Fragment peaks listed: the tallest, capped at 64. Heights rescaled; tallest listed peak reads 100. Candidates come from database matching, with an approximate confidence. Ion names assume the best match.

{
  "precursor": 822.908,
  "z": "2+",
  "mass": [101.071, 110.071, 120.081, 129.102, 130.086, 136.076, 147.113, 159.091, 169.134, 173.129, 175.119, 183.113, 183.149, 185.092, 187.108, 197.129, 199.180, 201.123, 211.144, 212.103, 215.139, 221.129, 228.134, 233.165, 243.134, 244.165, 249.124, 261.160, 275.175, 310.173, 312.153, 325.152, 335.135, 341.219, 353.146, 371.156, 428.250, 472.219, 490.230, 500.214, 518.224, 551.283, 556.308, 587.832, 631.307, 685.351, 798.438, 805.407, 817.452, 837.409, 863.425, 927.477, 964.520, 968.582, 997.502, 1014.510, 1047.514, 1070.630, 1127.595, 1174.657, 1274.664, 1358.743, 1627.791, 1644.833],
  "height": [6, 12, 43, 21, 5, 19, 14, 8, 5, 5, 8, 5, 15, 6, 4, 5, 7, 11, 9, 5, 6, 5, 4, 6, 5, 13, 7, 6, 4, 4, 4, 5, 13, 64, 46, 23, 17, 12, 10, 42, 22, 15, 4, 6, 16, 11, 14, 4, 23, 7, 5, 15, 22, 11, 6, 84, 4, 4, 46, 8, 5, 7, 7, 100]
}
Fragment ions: y1+ +K 147.113; y2+ +P 244.165; y3+ +P 341.219; y4+ +S 428.250; y5+ +Q 556.308; y6+ +E 685.351; y7+ +L 798.438; y8+ +E 927.477; y9+ +S 1014.510; y10+ +L 1127.595; y11+ +F 1274.664; b4+ 371.156; b5+ +F 518.224; b6+ +L 631.307; y1-H2O+ 129.102; y1-NH3+ 130.086; b4-H2O+ 353.146; b5-H2O+ 500.214; a5+ 490.230; LS-CO internal 173.129; LS-H2O internal 183.113; SP internal 185.092; LS internal 201.123; EL-CO internal 215.139; TF-CO internal 221.129; FL-CO internal 233.165; EL internal 243.134; TF internal 249.124; FL internal 261.160; imm Q 101.071; imm F 120.081
Proposed peptide: [Gln->pyro-Glu]-QGTTFLSELEQSPPK (99%)
Molecular formula: C73H113N17O26
Theoretical neutral mass: 1643.8043 Da
Matched intensity: 61%
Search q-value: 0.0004
Precursor neutral mass: 1643.801 Da

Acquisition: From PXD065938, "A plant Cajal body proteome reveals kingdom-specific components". Sample species: Nicotiana benthamiana. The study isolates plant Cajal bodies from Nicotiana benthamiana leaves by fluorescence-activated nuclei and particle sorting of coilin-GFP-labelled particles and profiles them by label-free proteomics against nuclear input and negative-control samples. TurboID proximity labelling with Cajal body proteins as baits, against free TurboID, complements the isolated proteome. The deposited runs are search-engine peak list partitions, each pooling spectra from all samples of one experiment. Protein digestion was performed with trypsin. Note that fragments of known charge are reported as if singly charged.